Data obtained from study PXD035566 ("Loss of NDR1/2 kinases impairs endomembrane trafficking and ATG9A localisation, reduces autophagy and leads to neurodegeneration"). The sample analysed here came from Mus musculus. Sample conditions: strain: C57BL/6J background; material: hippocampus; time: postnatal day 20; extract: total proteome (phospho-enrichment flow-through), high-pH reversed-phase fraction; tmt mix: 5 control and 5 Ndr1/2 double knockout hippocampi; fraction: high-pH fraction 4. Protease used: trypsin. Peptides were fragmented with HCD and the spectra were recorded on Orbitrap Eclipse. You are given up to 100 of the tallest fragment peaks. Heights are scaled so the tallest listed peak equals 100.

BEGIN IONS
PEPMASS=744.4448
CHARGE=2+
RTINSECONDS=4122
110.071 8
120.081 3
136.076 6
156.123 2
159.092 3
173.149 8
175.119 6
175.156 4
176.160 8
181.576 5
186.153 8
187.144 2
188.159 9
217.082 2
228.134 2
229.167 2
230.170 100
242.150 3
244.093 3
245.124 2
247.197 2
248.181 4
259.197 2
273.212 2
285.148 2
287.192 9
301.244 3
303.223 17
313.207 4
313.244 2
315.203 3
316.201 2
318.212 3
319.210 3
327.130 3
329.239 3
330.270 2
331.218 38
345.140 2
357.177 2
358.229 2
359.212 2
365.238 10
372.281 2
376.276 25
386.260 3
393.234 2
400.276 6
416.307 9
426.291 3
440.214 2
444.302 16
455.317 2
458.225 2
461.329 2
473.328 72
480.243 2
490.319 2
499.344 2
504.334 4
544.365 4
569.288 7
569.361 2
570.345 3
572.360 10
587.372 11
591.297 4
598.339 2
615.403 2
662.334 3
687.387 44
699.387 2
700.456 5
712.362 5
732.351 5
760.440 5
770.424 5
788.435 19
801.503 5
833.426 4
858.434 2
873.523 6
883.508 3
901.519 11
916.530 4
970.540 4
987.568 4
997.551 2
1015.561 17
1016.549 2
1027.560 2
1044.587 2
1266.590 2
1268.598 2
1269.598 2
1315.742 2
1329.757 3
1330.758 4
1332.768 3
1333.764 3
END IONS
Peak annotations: {"376.28": "y1", "473.33": "y2", "587.37": "y3", "700.46": "y4", "801.50": "y5", "916.53": "y6", "1044.59": "y7", "331.22": "b1", "444.30": "b2", "572.36": "b3", "687.39": "b4", "788.44": "b5", "901.52": "b6", "1015.56": "b7", "455.32": "y2-18", "569.36": "y3-18", "570.35": "y3-17", "1027.56": "y7-17", "426.29": "b2-18", "770.42": "b5-18", "883.51": "b6-18", "997.55": "b7-18", "303.22": "a1", "416.31": "a2", "544.37": "a3", "760.44": "a5", "873.52": "a6", "987.57": "a7", "217.08": "int. DT", "228.13": "int. LN", "242.15": "int. IQ", "244.09": "int. QD", "327.13": "int. QDT-18", "345.14": "int. QDT", "357.18": "int. IQD", "458.23": "int. IQDT", "230.17": "tag ion"}
Ranked matches:
- (tmt)-TIQDTLNPK(tmt) (60%)
- (tmt)-TLQDTLNPK(tmt) (35%)
Measured neutral mass: 1486.875 Da